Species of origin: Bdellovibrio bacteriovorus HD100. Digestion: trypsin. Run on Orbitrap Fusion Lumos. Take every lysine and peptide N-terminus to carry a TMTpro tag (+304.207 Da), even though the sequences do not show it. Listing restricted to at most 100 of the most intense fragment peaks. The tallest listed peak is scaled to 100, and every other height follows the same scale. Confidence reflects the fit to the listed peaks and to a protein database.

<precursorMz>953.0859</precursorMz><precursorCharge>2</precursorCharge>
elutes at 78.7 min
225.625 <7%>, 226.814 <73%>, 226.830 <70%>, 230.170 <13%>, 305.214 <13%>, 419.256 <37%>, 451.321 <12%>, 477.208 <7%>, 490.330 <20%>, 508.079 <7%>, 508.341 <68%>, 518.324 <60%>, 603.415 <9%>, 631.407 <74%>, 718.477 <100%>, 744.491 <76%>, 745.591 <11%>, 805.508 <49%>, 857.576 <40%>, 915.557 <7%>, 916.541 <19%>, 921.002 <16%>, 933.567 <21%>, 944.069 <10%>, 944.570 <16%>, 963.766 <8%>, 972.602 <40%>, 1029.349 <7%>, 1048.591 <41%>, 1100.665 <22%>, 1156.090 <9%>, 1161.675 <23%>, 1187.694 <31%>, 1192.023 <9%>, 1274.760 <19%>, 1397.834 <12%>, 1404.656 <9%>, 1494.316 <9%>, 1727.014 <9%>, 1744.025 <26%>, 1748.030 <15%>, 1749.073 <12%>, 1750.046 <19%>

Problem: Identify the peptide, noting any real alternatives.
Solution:
* NVLLIDQSPIGK (confident)

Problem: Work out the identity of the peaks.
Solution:
ion	m/z
cleaved tag	305.214
b1+	419.256
y1+	451.321
a2+	490.330
y2+	508.341
b2+	518.324
a3+	603.415
b3+	631.407
y4+	718.477
b4+	744.491
y5+	805.508
b5+	857.576
y6-H2O+	915.557
y6-NH3+	916.541
y6+	933.567
precursor-NH3++	944.570
b6+	972.602
y7+	1048.591
b7+	1100.665
y8+	1161.675
b8+	1187.694
y9+	1274.760
b10+	1397.834